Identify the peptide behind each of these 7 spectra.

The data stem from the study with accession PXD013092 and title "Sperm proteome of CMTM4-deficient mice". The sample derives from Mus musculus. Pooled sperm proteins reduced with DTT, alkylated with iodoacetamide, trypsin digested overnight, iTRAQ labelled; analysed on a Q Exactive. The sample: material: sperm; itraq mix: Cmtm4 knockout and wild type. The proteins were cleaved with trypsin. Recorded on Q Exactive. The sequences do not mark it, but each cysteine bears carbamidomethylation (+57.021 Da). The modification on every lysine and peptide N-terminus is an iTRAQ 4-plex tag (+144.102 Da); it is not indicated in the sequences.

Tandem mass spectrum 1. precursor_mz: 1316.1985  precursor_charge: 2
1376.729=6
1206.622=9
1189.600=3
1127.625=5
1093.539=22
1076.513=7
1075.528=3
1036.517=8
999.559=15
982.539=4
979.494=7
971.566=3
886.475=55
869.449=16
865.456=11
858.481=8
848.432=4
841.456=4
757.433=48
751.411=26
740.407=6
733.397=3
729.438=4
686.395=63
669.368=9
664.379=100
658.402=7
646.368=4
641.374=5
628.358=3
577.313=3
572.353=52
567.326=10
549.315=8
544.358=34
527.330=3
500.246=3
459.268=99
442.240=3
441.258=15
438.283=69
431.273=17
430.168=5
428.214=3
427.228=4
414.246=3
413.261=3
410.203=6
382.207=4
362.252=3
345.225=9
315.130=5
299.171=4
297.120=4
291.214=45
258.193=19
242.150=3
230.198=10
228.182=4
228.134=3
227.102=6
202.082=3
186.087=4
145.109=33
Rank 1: ISNINAEIQQGLLGGNNSPEFK
Match confidence: 0.99
Other possibilities: nothing close
Modified residues: only the fixed ones | Calculated monoisotopic mass: 2630.3908 Da | Backbone bonds with an ion: 20 of 21 | Protein: Sperm equatorial segment protein 1 (Spesp1, Q9D5A0)
Interpreted peaks: 291.214 [y1], 438.283 [y2], 567.326 [y3], 664.379 [y4], 751.411 [y5], 865.456 [y6], 979.494 [y7], 1036.517 [y8], 1093.539 [y9], 1206.622 [y10], 1376.729 [y12], 258.193 [b1], 345.225 [b2], 459.268 [b3], 572.353 [b4], 686.395 [b5], 757.433 [b6], 886.475 [b7], 999.559 [b8], 1127.625 [b9], 549.315 [y3-H2O], 646.368 [y4-H2O], 733.397 [y5-H2O], 848.432 [y6-NH3], 1075.528 [y9-H2O], 1076.513 [y9-NH3], 1189.600 [y10-NH3], 441.258 [b3-H2O], 442.240 [b3-NH3], 669.368 [b5-NH3], 740.407 [b6-NH3], 869.449 [b7-NH3], 982.539 [b8-NH3], 230.198 [a1], 431.273 [a3], 544.358 [a4], 658.402 [a5], 729.438 [a6], 858.481 [a7], 971.566 [a8], 186.087 [internal NA], 202.082 [internal SN], 227.102 [internal PE], 228.134 [internal NI], 242.150 [internal IQ], 297.120 [internal NAE-H2O], 299.171 [internal INA], 315.130 [internal NAE], 427.228 [internal IQQG], 428.214 [internal INAE], 145.109 [intact tag]

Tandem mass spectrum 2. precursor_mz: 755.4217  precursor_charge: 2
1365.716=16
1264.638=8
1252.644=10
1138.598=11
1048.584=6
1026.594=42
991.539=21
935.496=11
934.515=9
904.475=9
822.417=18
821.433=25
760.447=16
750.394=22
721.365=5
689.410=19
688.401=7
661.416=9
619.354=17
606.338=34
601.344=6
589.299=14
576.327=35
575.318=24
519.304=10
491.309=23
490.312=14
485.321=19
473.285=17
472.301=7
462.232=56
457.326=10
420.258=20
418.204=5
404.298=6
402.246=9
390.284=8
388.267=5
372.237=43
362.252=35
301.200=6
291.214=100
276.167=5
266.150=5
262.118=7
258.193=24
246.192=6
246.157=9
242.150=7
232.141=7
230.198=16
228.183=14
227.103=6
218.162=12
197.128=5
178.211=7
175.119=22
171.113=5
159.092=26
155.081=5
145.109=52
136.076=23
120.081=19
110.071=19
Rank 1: LNFGLAMEQAK
Match confidence: 0.99
Other possibilities: nothing close
Modified residues: only the fixed ones | Calculated monoisotopic mass: 1508.8265 Da | Backbone bonds with an ion: 10 of 10 | Protein: Triokinase/FMN cyclase (Tkfc, Q8VC30)
Interpreted peaks: 291.214 [y1], 362.252 [y2], 490.312 [y3], 619.354 [y4], 750.394 [y5], 821.433 [y6], 934.515 [y7], 991.539 [y8], 1138.598 [y9], 1252.644 [y10], 258.193 [b1], 372.237 [b2], 519.304 [b3], 576.327 [b4], 689.410 [b5], 760.447 [b6], 472.301 [y3-H2O], 473.285 [y3-NH3], 601.344 [y4-H2O], 230.198 [a1], 491.309 [a3], 661.416 [a5], 171.113 [internal GL], 242.150 [internal GLA], 262.118 [internal NF], 120.081 [imm(F)], 145.109 [intact tag]

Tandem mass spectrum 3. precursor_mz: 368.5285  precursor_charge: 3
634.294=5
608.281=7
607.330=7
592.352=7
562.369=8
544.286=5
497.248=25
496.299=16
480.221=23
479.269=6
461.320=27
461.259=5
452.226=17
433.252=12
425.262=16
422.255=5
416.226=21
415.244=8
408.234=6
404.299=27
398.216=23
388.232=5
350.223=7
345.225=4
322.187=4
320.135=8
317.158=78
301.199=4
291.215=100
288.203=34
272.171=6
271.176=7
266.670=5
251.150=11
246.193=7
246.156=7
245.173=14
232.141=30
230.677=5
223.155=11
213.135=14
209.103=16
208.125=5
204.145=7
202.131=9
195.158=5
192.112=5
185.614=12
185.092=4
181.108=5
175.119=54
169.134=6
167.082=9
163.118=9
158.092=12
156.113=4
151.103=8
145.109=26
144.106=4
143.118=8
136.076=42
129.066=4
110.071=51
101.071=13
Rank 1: GDYQAHLR
Match confidence: 0.99
Other possibilities: nothing close
Modified residues: only the fixed ones | Calculated monoisotopic mass: 1102.5641 Da | Backbone bonds with an ion: 7 of 7 | Protein: Hyaluronidase PH-20 (Spam1, P48794)
Interpreted peaks: 175.119 [y1], 288.203 [y2], 425.262 [y3], 213.135 [y3 2+], 496.299 [y4], 202.131 [b1], 317.158 [b2], 480.221 [b3], 608.281 [b4], 158.092 [y1-NH3], 271.176 [y2-NH3], 408.234 [y3-NH3], 479.269 [y4-NH3], 607.330 [y5-NH3], 452.226 [a3], 181.108 [internal AH-CO], 209.103 [internal AH], 223.155 [internal HL-CO], 251.150 [internal HL], 322.187 [internal AHL], 101.071 [imm(Q)], 110.071 [imm(H)], 136.076 [imm(Y)], 145.109 [intact tag]

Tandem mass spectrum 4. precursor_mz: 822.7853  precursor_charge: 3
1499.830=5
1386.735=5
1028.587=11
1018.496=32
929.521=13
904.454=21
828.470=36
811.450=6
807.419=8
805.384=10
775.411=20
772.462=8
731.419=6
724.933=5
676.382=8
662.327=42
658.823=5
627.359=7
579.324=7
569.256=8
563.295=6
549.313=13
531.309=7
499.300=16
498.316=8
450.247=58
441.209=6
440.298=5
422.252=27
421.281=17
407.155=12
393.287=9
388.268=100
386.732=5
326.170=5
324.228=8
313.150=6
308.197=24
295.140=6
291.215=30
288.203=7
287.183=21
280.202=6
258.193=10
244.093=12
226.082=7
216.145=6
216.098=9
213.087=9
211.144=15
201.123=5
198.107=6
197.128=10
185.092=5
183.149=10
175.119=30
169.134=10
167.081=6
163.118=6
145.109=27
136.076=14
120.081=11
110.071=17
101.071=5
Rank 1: AAYPDLENPPLIVTPSQQPK
Match confidence: 0.99
Other possibilities: nothing close
Modified residues: only the fixed ones | Calculated monoisotopic mass: 2465.3410 Da | Backbone bonds with an ion: 13 of 19 | Protein: Arginine--tRNA ligase, cytoplasmic (Rars1, Q9D0I9)
Interpreted peaks: 291.215 [y1], 388.268 [y2], 731.419 [y5], 828.470 [y6], 929.521 [y7], 1028.587 [y8], 724.933 [y12 2+], 216.145 [b1], 287.183 [b2], 450.247 [b3], 662.327 [b5], 775.411 [b6], 904.454 [b7], 1018.496 [b8], 498.316 [y3-H2O], 499.300 [y3-NH3], 627.359 [y4-NH3], 811.450 [y6-NH3], 422.252 [a3], 167.081 [internal PS-H2O], 183.149 [internal PL-CO], 185.092 [internal PS], 201.123 [internal VT], 211.144 [internal PL], 213.087 [internal PD], 216.098 [internal SQ], 226.082 [internal EN-H2O], 244.093 [internal EN], 295.140 [internal PSQ-H2O], 308.197 [internal PPL], 313.150 [internal PSQ], 324.228 [internal PLI], 326.170 [internal PDL], 421.281 [internal PPLI], 441.209 [internal PSQQ], 569.256 [internal PDLEN], 101.071 [imm(Q)], 136.076 [imm(Y)], 145.109 [intact tag]

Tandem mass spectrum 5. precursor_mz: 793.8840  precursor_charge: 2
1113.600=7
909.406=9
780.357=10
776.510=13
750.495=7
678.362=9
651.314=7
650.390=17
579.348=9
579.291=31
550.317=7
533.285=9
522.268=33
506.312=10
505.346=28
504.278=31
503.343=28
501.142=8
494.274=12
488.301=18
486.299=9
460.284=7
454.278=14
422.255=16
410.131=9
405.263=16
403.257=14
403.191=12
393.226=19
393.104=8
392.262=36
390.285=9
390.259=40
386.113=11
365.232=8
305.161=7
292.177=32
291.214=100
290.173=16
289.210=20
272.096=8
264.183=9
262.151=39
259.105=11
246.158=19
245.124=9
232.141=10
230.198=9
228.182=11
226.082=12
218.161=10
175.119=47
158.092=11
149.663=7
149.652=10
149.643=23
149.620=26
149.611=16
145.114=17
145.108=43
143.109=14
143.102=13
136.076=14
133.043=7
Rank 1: FTEEEEQQMK
Match confidence: 0.99
Other possibilities: nothing close
Modified residues: only the fixed ones | Calculated monoisotopic mass: 1585.7538 Da | Backbone bonds with an ion: 9 of 9 | Protein: Proline dehydrogenase 1, mitochondrial (Prodh, Q9WU79)
Interpreted peaks: 291.214 [y1], 422.255 [y2], 550.317 [y3], 678.362 [y4], 292.177 [b1], 393.226 [b2], 522.268 [b3], 651.314 [b4], 780.357 [b5], 909.406 [b6], 533.285 [y3-NH3], 264.183 [a1], 365.232 [a2], 494.274 [a3], 145.108 [intact tag]

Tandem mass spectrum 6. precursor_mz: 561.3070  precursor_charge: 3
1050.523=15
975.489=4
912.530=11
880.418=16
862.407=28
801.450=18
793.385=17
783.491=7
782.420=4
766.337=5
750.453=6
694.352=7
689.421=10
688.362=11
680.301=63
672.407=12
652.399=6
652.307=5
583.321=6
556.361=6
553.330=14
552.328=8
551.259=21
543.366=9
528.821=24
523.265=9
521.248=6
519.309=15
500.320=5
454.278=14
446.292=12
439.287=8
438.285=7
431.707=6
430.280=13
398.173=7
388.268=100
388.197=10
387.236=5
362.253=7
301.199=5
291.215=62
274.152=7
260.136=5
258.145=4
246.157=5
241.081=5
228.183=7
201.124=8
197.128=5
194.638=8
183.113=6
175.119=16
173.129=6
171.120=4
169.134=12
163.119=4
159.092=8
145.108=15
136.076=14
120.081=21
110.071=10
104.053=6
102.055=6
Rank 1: DAGYEISLGLMPK
Match confidence: 0.99
Other possibilities: nothing close
Modified residues: only the fixed ones | Calculated monoisotopic mass: 1680.9000 Da | Backbone bonds with an ion: 11 of 12 | Protein: Alpha-aminoadipic semialdehyde synthase, mitochondrial (Aass, Q99K67)
Interpreted peaks: 291.215 [y1], 388.268 [y2], 194.638 [y2 2+], 519.309 [y3], 689.421 [y5], 260.136 [b1], 388.197 [b3], 551.259 [b4], 680.301 [b5], 793.385 [b6], 880.418 [b7], 1050.523 [b9], 862.407 [b7-H2O], 975.489 [b8-H2O], 523.265 [a4], 652.307 [a5], 173.129 [internal IS-CO], 183.113 [internal IS-H2O], 201.124 [internal IS], 258.145 [internal SLG], 102.055 [imm(E)], 104.053 [imm(M)], 136.076 [imm(Y)], 145.108 [intact tag]

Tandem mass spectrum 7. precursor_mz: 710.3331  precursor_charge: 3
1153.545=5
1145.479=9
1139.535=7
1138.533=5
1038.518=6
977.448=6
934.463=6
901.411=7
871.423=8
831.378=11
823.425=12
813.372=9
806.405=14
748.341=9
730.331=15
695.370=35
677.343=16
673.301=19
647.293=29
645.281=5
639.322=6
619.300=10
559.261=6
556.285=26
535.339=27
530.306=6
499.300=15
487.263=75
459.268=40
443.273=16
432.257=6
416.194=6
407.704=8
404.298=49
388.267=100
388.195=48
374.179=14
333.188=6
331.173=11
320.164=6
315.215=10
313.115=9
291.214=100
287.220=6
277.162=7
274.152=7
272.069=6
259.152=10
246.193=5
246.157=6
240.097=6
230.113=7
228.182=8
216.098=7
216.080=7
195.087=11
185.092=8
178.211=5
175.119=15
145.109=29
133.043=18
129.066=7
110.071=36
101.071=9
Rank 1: GEGVCTTQNSQQCMLK
Match confidence: 0.90
Other possibilities: nothing close
Modified residues: only the fixed ones | Calculated monoisotopic mass: 2127.9955 Da | Backbone bonds with an ion: 12 of 15 | Protein: Acrosomal protein SP-10 (Acrv1, P50289)
Interpreted peaks: 291.214 [y1], 404.298 [y2], 535.339 [y3], 695.370 [y4], 823.425 [y5], 1038.518 [y7], 331.173 [b2], 388.195 [b3], 487.263 [b4], 647.293 [b5], 748.341 [b6], 977.448 [b8], 806.405 [y5-NH3], 934.463 [y6-NH3], 730.331 [b6-H2O], 831.378 [b7-H2O], 459.268 [a4], 619.300 [a5], 216.098 [internal SQ], 230.113 [internal TQ], 101.071 [imm(Q)], 133.043 [imm(C(cam))], 145.109 [intact tag]